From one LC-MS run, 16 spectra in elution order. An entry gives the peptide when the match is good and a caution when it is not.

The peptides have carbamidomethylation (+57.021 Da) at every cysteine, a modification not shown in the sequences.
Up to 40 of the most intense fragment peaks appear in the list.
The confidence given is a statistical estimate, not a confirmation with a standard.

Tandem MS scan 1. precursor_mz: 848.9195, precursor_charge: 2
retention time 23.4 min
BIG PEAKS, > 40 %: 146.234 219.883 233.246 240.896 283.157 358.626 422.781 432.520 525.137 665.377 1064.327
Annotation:
y5	665.38
Plausible peptides: {"SVASEAGQGGTSSFQRK": "toss-up, 60%"}

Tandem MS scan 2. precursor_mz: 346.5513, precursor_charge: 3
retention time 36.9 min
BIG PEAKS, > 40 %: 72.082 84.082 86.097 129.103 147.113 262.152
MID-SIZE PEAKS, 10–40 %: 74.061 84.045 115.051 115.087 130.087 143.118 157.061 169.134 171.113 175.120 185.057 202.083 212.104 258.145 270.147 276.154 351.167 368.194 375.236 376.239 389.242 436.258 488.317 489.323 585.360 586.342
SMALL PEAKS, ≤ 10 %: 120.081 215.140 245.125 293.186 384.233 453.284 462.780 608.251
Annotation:
y1 +K	147.11
y1 2+	74.06
y2 +E	276.15
y3 +L	389.24
y4 +V	488.32
y5 +P	585.36
y5 2+	293.19
y8 2+ +KPN	462.78
b4	453.28
y1-H2O	129.10
y1-NH3	130.09
y2-H2O	258.15
b4-NH3	436.26
internal PN	212.10
immonium V	72.08
immonium E-H2O	84.05
immonium K-NH3	84.08
immonium L/I	86.10
Plausible peptides: {"IKPNPVLEK": "near certain, 99%"}
Monoisotopic mass: 1036.6281 Da | Cleavages seen: 6 of 8 | Species: Mus musculus | Order taken from the database: K2-N4

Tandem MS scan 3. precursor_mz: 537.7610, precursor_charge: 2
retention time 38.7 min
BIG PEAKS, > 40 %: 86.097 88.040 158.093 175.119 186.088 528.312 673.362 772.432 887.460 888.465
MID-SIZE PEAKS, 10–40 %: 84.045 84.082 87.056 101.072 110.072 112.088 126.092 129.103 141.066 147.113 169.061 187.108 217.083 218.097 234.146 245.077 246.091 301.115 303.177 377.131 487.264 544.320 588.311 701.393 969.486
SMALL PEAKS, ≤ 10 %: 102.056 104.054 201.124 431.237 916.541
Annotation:
y1 +R	175.12
y2 +Q	303.18
y4 +PS	487.26
y5 +T	588.31
y6 +L	701.39
b2 +DE	245.08
y1-NH3	158.09
a1	88.04
a2	217.08
immonium E-H2O	84.05
immonium L/I	86.10
immonium Q	101.07
immonium E	102.06
immonium R-NH3	112.09
Plausible peptides: {"DEELTPSQR": "near certain, 99%"}
Monoisotopic mass: 1073.4989 Da | Cleavages seen: 6 of 8 | Species: Mus musculus | Order taken from the database: D1-E2, P6-S7

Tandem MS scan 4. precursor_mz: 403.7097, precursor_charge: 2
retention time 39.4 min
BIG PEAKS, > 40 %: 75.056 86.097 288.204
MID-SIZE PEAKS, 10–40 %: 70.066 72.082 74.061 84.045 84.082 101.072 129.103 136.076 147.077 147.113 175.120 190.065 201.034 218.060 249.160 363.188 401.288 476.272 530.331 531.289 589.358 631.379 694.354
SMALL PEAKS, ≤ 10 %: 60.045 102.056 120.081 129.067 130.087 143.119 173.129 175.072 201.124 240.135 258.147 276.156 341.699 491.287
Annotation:
y1 +K	147.11
y2 +E	276.16
y3 +S	363.19
y4 +L	476.27
y5 +L	589.36
b2 +GC	218.06
y1-H2O	129.10
y1-NH3	130.09
y2-H2O	258.15
a2	190.07
immonium S	60.05
immonium E-H2O	84.05
immonium K-NH3	84.08
immonium L/I	86.10
immonium E	102.06
Plausible peptides: {"GCLLSEK": "near certain, 99%"}
Monoisotopic mass: 805.4004 Da | Cleavages seen: 5 of 6 | Species: Mus musculus | Order taken from the database: G1-C2

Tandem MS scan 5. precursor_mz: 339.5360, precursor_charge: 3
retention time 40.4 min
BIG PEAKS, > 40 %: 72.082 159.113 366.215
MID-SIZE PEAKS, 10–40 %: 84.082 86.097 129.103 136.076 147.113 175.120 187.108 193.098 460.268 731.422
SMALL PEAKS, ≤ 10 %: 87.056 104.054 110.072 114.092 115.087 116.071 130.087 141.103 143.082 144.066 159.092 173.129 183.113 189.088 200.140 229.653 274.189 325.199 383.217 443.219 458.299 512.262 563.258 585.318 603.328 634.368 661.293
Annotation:
y1 +K	147.11
y5	634.37
y6 +P	731.42
y6 2+	366.22
b2 +VS	187.11
y1-H2O	129.10
y1-NH3	130.09
a2	159.11
internal PAR	325.20
internal PARPY	585.32
immonium V	72.08
immonium K-NH3	84.08
immonium Y	136.08
Plausible peptides: {"VSVPARPYK": "near certain, 99%"}
Monoisotopic mass: 1015.5815 Da | Cleavages seen: 4 of 8 | Species: Mus musculus | Order taken from the database: V1-S2, A5-Y8

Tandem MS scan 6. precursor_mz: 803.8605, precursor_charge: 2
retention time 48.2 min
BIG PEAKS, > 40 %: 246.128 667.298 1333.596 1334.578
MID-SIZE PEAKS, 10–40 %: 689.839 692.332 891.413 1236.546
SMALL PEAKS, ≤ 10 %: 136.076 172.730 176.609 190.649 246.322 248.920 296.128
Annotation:
y6	692.33
y8 +AQ	891.41
y11 +SEE	1236.55
y12 +P	1333.60
y12 2+	667.30
a2	246.13
Plausible peptides: {"CLPSEEAQSEETAR": "very likely, 90%"}
Monoisotopic mass: 1605.6941 Da | Cleavages seen: 4 of 13 | Species: Mus musculus | Order taken from the database: C1-L2, S4-E6, A7-Q8, S9-R14

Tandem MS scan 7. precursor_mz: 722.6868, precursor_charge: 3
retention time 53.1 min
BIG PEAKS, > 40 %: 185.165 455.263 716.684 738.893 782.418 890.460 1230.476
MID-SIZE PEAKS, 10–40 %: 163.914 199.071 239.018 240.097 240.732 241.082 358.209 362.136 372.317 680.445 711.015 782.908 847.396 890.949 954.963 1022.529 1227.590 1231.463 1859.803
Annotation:
y3 +PNK	358.21
y4 +P	455.26
y13 2+	738.89
y14 2+ +S	782.42
y16 2+ +SE	890.46
y17 2+ +E	954.96
b2-H2O	240.10
b2-NH3	241.08
b15-H2O 2+	847.40
parent-H2O 3+	716.68
Plausible peptides: {"QEESESPVDRPLTENPPNK": "very likely, 90%"}
Monoisotopic mass: 2165.0237 Da | Cleavages seen: 6 of 18 | Species: Mus musculus | Order taken from the database: Q1-E2, S4-E5, P7-N15, P17-K19

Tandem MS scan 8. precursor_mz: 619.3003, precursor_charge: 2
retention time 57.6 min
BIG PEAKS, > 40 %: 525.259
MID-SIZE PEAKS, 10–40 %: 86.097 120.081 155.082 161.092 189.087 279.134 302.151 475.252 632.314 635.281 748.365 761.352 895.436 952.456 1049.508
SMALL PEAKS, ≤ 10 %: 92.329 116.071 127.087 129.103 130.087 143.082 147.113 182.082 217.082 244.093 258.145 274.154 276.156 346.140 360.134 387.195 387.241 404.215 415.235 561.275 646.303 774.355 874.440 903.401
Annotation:
y1 +K	147.11
y2 +E	276.16
y3 +Q	404.22
y4 +A	475.25
y5 +C	635.28
y6 +L	748.37
y7 +F	895.44
y8 +G	952.46
y9 +P	1049.51
y9 2+	525.26
b2 +TS	189.09
y1-H2O	129.10
y1-NH3	130.09
a2	161.09
a3	258.15
internal PG-CO	127.09
internal PG	155.08
internal PGF	302.15
internal CAQ	360.13
internal PGFL	415.24
internal PGFLCA	646.30
immonium L/I	86.10
immonium F	120.08
Plausible peptides: {"TSPGFLCAQEK": "near certain, 99%"}
Monoisotopic mass: 1236.5809 Da | Cleavages seen: 9 of 10 | Species: Mus musculus | Order taken from the database: T1-S2

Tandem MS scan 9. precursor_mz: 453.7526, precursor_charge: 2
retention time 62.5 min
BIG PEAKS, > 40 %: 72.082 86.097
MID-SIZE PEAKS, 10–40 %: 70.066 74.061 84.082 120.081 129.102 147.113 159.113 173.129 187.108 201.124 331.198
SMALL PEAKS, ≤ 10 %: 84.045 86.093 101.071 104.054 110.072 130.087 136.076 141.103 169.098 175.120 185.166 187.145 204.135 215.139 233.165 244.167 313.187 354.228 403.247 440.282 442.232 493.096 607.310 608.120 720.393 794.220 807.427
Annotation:
y1 +K	147.11
y3 +PS	331.20
y5 +FE	607.31
y6 +L	720.39
y7 +S	807.43
b2 +VS	187.11
y1-H2O	129.10
y1-NH3	130.09
y3-H2O	313.19
y4-H2O	442.23
b2-H2O	169.10
a2	159.11
internal SL-CO	173.13
internal SL	201.12
immonium P	70.07
immonium V	72.08
immonium E-H2O	84.05
immonium K-NH3	84.08
immonium L/I	86.10
immonium F	120.08
Plausible peptides: {"VSLFEPSK": "near certain, 99%"}
Monoisotopic mass: 905.4858 Da | Cleavages seen: 5 of 7 | Order taken from the database: F4-E5, P6-S7

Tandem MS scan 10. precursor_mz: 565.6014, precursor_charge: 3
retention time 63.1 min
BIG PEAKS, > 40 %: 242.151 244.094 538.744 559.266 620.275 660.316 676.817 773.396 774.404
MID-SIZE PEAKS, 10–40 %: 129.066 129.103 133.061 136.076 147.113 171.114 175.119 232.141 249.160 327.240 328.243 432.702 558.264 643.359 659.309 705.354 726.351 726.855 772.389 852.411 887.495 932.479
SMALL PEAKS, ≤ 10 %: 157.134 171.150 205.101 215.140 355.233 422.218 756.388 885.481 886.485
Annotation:
y1 +R	175.12
y7 2+	432.70
y9 2+ +PD	538.74
y10 2+ +Y	620.28
y11 2+ +I	676.82
y12 2+ +V	726.35
b2 +DQ	244.09
immonium Y	136.08
y12 2+ isotope	726.86
Plausible peptides: {"DQVIYPDSAEDMRR": "very likely, 90%"}
Monoisotopic mass: 1693.7730 Da | Cleavages seen: 6 of 13 | Species: Mus musculus | Order taken from the database: D1-Q2, P6-D7, S8-R13

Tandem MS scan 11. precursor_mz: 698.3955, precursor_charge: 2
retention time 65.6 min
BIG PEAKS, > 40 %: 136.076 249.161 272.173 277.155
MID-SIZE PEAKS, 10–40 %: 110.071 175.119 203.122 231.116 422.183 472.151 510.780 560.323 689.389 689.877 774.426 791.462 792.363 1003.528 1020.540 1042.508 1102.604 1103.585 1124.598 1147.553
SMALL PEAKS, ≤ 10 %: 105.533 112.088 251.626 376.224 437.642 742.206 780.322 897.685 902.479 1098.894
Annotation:
y1 +R	175.12
y2 +P	272.17
y6	791.46
y8 +TQ	1020.54
y8 2+	510.78
y9 2+ +V	560.32
b2 +YI	277.16
b3 +V	376.22
b9	1124.60
y6-NH3	774.43
y7-NH3	902.48
y8-NH3	1003.53
y9-NH3	1102.60
a2	249.16
parent-H2O 2+	689.39
parent-NH3 2+	689.88
immonium R-NH3	112.09
immonium Y	136.08
Plausible peptides: {"YIVTQYSLRPR": "near certain, 99%"}
Monoisotopic mass: 1394.7670 Da | Cleavages seen: 5 of 10 | Species: Mus musculus | Order taken from the database: Y1-I2, T4-Q5, Y6-R9

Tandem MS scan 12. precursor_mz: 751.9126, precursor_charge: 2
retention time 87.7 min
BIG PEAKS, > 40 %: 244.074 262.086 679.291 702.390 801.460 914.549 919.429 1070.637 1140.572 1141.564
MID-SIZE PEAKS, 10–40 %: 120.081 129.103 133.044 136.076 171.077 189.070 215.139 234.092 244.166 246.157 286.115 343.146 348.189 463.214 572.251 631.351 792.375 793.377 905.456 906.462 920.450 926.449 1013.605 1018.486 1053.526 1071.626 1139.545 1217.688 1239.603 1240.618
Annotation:
y2 +AR	246.16
y6	631.35
y7 +A	702.39
y8 +V	801.46
y9 +L	914.55
y10 +V	1013.61
y11 +G	1070.64
y12 +F	1217.69
b3 +NGN	286.12
b6-NH3	572.25
b13-NH3	1240.62
immonium F	120.08
Plausible peptides: {"NGNFGVLVATNVAAR": "near certain, 99%"}
Monoisotopic mass: 1501.8001 Da | Cleavages seen: 8 of 14 | Species: Mus musculus | Order taken from the database: N1-N3, T10-A13, A14-R15
Likely interfering peptide: CTVSFLLSEDGSGK, 2+, precursor 750.36. Ions: b2 262.09, y4 348.19, y5 463.21, y7 679.29, y8 792.38, y9 905.46

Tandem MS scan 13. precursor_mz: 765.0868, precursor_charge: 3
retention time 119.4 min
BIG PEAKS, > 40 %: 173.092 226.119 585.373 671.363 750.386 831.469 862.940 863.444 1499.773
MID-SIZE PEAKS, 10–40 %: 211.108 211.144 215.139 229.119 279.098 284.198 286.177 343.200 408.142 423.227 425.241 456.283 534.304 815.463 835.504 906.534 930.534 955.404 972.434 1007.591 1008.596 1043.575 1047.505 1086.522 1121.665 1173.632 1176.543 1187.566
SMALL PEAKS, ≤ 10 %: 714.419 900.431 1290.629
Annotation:
y4	534.30
y5 +H	671.36
y7 +ND	900.43
y8 +F	1047.51
y9 +E	1176.54
y12 +PLL	1499.77
y12 2+	750.39
y14 2+ +PQ	862.94
b2 +TA	173.09
b3 +I	286.18
b5 +LG	456.28
internal LP	211.14
internal PQ	226.12
internal ILG	284.20
y14 2+ isotope	863.44
Plausible peptides: {"TAILGLPQPLLEFNDHPVYR": "near certain, 99%"}
Monoisotopic mass: 2292.2267 Da | Cleavages seen: 10 of 19 | Species: Mus musculus | Order taken from the database: T1-A2, L4-G5, P7-Q8, P9-L11, N14-D15, P17-R20

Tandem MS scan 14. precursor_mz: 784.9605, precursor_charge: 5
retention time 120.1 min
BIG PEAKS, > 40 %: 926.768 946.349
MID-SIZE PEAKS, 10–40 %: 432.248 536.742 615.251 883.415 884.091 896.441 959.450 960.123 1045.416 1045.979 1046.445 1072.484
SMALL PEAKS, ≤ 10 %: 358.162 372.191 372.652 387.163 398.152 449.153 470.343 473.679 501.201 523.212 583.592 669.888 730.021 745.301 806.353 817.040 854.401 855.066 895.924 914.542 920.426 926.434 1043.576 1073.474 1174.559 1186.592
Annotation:
y4	432.25
y9	1072.48
y9 2+	536.74
y9 3+	358.16
y16 2+	895.92
y18 2+ +YH	1045.98
y22 3+	854.40
y23 3+ +S	883.42
y24 3+ +E	926.43
y25 3+ +V	959.45
b3 +RDD	387.16
b4 +N	501.20
b5 +N	615.25
b6 2+ +E	372.65
b8 +SD	946.35
b8 2+	473.68
b9 +V	1045.42
b9 2+	523.21
internal HEM	398.15
Plausible peptides: {"RDDNNESDVVESLDEIYHTGTFAQIHEMQDLGDK": "very likely, 90%"}
Monoisotopic mass: 3919.7443 Da | Cleavages seen: 13 of 33 | Species: Mus musculus | Order taken from the database: R1-D3, S7-D8, L13-I16, Y17-H18, T19-I25, H26-D30, L31-K34

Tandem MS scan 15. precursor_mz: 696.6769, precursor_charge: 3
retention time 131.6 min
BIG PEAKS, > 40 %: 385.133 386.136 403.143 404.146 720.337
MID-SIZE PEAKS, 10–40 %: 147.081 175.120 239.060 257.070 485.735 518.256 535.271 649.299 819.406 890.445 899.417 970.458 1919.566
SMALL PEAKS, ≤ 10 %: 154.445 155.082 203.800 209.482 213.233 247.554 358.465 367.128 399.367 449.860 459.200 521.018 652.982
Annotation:
y1 +R	175.12
y4 +VED	518.26
y5 +M	649.30
y6 +A	720.34
y7 +V	819.41
y8 +A	890.45
b8	899.42
b9 +A	970.46
Plausible peptides: {"TPEIPMTEAVEAVAMVEDR": "very likely, 90%"}
Monoisotopic mass: 2086.9915 Da | Cleavages seen: 8 of 18 | Species: Mus musculus | Order taken from the database: T1-E8, V10-E11, V16-D18

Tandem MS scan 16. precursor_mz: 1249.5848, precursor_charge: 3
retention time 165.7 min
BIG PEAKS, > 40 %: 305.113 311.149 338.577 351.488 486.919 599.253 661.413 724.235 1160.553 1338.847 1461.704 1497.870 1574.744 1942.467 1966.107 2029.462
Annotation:
y9	1160.55
y12 +DSV	1461.70
y13 +I	1574.74
b6	599.25
Plausible peptides: {"GTPPDMPVFTEQMQVQEEQIDSVMDWLTNQPR": "toss-up, 60%"}

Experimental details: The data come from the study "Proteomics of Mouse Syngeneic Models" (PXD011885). The analysed material came from Mus musculus. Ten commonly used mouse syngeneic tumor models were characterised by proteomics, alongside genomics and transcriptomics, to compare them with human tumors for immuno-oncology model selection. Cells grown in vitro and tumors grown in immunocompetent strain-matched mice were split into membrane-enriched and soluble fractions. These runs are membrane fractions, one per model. Recorded for this sample: strain: EL4; tumor type: T cell lymphoma; extract: membrane-enriched fraction. The proteins had been digested by trypsin. Setup: Q Exactive, HCD.